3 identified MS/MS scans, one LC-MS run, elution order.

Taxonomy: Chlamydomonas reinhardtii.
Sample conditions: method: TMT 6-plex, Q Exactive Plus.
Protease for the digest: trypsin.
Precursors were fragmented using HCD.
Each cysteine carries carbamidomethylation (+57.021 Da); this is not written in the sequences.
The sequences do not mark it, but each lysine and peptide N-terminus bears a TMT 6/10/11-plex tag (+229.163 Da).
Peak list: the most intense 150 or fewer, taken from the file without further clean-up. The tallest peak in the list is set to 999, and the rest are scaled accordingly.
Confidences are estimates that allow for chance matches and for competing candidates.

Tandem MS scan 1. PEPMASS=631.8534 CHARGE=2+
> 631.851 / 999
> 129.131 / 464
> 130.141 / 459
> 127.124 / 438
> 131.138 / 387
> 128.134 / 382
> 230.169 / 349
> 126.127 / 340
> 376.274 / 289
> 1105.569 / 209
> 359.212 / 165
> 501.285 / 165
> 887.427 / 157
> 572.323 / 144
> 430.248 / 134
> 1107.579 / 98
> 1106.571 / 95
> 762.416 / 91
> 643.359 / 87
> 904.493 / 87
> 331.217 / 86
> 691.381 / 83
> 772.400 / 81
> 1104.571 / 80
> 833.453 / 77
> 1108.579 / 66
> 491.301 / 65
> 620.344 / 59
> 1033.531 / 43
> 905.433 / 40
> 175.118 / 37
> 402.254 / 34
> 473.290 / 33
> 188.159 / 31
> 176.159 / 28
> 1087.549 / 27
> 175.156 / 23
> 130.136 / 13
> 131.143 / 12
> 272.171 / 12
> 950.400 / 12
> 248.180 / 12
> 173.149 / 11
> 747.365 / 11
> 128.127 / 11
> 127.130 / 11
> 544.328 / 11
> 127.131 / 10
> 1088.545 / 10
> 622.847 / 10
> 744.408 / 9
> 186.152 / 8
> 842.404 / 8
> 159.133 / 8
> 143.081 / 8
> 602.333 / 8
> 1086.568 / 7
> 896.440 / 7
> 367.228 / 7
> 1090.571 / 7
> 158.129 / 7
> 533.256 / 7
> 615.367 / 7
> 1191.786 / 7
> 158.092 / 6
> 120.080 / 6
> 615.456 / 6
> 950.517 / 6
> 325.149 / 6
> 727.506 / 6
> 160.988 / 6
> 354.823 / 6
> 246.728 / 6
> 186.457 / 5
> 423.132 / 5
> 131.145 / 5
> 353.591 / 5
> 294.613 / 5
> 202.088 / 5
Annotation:
376.274 → y1
491.301 → y2
620.344 → y3
691.381 → y4
762.416 → y5
833.453 → y6
904.493 → y7
359.212 → b1
430.248 → b2
501.285 → b3
572.323 → b4
643.359 → b5
772.400 → b6
887.427 → b7
602.333 → y3-H2O
744.408 → y5-H2O
331.217 → a1
402.254 → a2
473.290 → a3
544.328 → a4
615.367 → a5
622.847 → parent-H2O++
631.851 → parent++
143.081 → internal-AA
230.169 → cleaved tag
126.127 → reporter
127.124 → reporter
127.130 → reporter
127.131 → reporter
128.127 → reporter
128.134 → reporter
129.131 → reporter
130.136 → reporter
130.141 → reporter
131.138 → reporter
131.143 → reporter
131.145 → reporter
What it could be: {"EAAAAEDK": 0.99}
Calculated mass: 1261.6920 Da
Precursor error: +0.2 ppm
Intensity explained: 85%
Bond coverage: 7 of 7
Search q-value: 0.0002
Stretches of unproven order: none

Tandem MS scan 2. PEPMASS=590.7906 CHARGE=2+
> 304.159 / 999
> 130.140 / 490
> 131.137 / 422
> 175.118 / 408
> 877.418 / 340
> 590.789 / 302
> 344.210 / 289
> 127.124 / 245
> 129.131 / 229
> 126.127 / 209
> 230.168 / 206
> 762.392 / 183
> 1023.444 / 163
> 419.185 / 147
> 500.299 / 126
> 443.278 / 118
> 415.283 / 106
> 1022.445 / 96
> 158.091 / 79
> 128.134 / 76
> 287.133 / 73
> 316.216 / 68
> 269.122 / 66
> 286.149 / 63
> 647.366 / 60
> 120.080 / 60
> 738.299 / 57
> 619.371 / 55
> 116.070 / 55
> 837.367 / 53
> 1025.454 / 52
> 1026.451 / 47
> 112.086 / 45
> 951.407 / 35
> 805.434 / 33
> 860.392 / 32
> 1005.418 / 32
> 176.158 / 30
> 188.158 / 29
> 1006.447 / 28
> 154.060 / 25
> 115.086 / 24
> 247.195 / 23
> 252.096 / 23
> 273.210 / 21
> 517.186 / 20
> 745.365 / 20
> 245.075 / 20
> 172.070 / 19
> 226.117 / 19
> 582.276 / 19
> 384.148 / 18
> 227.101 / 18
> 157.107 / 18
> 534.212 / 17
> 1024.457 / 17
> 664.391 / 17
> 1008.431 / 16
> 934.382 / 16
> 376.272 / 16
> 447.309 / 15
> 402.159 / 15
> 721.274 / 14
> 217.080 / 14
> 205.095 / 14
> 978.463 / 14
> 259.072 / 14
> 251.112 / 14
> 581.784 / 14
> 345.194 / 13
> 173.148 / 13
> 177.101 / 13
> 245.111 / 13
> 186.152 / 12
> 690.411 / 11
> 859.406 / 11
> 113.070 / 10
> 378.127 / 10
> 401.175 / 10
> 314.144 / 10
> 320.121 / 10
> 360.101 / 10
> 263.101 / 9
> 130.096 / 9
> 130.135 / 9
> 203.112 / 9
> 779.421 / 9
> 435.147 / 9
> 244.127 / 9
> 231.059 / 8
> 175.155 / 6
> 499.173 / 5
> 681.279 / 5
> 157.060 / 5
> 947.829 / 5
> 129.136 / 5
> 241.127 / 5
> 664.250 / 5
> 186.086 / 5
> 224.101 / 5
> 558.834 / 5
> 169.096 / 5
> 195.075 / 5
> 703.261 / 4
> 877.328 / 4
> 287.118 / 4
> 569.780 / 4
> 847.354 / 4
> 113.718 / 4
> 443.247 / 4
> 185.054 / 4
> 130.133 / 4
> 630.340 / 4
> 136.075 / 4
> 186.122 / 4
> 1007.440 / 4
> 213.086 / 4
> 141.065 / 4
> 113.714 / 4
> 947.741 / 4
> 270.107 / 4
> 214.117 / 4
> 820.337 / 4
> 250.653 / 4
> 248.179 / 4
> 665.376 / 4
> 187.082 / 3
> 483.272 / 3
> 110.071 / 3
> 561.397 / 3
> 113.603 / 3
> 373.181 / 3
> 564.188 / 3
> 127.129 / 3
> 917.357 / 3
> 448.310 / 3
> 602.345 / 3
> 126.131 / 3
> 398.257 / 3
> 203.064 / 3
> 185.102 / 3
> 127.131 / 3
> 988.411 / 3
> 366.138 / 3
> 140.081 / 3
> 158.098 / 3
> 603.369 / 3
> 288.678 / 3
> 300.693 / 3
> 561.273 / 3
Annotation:
175.118 → y1
304.159 → y2
419.185 → y3
534.212 → y4
681.279 → y5
738.299 → y6
837.367 → y7
344.210 → b1
443.278 → b2
500.299 → b3
647.366 → b4
762.392 → b5
877.418 → b6
157.107 → y1-H2O
158.091 → y1-NH3
286.149 → y2-H2O
287.133 → y2-NH3
401.175 → y3-H2O
402.159 → y3-NH3
517.186 → y4-NH3
664.250 → y5-NH3
721.274 → y6-NH3
820.337 → y7-NH3
483.272 → b3-NH3
630.340 → b4-NH3
745.365 → b5-NH3
859.406 → b6-H2O
860.392 → b6-NH3
316.216 → a1
415.283 → a2
619.371 → a4
581.784 → parent-H2O++
582.276 → parent-NH3++
590.789 → parent++
177.101 → internal-GF-CO
203.064 → internal-DD-CO
205.095 → internal-GF
217.080 → internal-DE-CO
231.059 → internal-DD
245.075 → internal-DE
263.101 → internal-FD
320.121 → internal-GFD
360.101 → internal-DDE
378.127 → internal-FDD
435.147 → internal-GFDD
112.086 → imm. R-NH3
120.080 → imm. F
230.168 → cleaved tag
126.127 → reporter
126.131 → reporter
127.124 → reporter
127.129 → reporter
127.131 → reporter
128.134 → reporter
129.131 → reporter
129.136 → reporter
130.133 → reporter
130.135 → reporter
130.140 → reporter
131.137 → reporter
What it could be: {"NVGFDDER": 0.90}
Calculated mass: 1179.5723 Da
Precursor error: -4.8 ppm
Intensity explained: 82%
Bond coverage: 7 of 7
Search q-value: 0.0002
Stretches of unproven order: none

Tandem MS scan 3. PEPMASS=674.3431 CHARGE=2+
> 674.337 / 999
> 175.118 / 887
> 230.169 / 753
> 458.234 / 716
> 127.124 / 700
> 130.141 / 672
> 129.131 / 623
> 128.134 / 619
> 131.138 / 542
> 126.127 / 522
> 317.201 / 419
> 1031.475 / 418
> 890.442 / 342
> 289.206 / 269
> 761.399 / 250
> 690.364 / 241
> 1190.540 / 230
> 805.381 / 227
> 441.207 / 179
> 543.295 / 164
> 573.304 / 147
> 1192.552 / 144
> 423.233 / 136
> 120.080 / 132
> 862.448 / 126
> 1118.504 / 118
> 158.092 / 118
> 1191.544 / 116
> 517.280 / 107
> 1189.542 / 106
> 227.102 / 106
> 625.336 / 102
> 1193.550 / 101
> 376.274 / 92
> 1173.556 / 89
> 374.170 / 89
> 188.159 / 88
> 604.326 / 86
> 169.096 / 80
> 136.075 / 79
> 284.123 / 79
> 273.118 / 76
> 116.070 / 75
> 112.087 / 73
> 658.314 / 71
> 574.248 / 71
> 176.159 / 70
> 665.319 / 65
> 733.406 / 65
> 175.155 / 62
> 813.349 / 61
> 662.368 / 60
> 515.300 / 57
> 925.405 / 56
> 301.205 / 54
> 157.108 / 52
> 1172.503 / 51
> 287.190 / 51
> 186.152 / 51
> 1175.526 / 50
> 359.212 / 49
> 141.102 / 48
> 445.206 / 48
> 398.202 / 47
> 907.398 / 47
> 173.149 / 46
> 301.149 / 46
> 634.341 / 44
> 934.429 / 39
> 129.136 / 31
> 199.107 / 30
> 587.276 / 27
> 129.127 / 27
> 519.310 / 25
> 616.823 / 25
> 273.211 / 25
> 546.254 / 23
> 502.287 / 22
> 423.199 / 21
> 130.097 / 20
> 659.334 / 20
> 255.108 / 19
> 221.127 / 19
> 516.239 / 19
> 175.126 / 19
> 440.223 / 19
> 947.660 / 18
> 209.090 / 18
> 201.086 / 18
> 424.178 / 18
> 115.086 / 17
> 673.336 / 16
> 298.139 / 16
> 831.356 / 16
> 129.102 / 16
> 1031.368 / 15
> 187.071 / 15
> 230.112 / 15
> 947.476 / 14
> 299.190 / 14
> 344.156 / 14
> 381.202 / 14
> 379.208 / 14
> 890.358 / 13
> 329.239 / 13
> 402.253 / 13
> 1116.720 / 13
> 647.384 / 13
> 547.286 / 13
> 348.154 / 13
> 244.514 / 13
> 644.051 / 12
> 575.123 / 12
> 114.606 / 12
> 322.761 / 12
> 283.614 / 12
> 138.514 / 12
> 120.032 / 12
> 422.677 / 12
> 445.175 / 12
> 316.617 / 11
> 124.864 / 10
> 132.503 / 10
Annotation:
175.118 → y1
458.234 → y4
587.276 → y5
658.314 → y6
805.381 → y7
934.429 → y8
1031.475 → y9
516.239 → y9++
317.201 → b1
543.295 → b3
690.364 → b4
761.399 → b5
890.442 → b6
1173.556 → b9
157.108 → y1-H2O
158.092 → y1-NH3
273.118 → y2-NH3
344.156 → y3-NH3
440.223 → y4-H2O
441.207 → y4-NH3
289.206 → a1
515.300 → a3
662.368 → a4
733.406 → a5
862.448 → a6
674.337 → parent++
141.102 → internal-PA-CO
169.096 → internal-PA
187.071 → internal-AD
199.107 → internal-PE-CO
201.086 → internal-AE
209.090 → internal-PE-H2O
227.102 → internal-PE
284.123 → internal-PAD
298.139 → internal-AEP
348.154 → internal-EFA
374.170 → internal-PEF
445.206 → internal-PEFA
574.248 → internal-PEFAE
112.087 → imm. R-NH3
120.080 → imm. F
230.169 → cleaved tag
126.127 → reporter
127.124 → reporter
128.134 → reporter
129.127 → reporter
129.131 → reporter
129.136 → reporter
130.141 → reporter
131.138 → reporter
What it could be: {"SPEFAEPADR": 0.99}
Calculated mass: 1346.6669 Da
Precursor error: +3.5 ppm
Intensity explained: 78%
Bond coverage: 7 of 9
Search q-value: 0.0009
Stretches of unproven order: P7-D9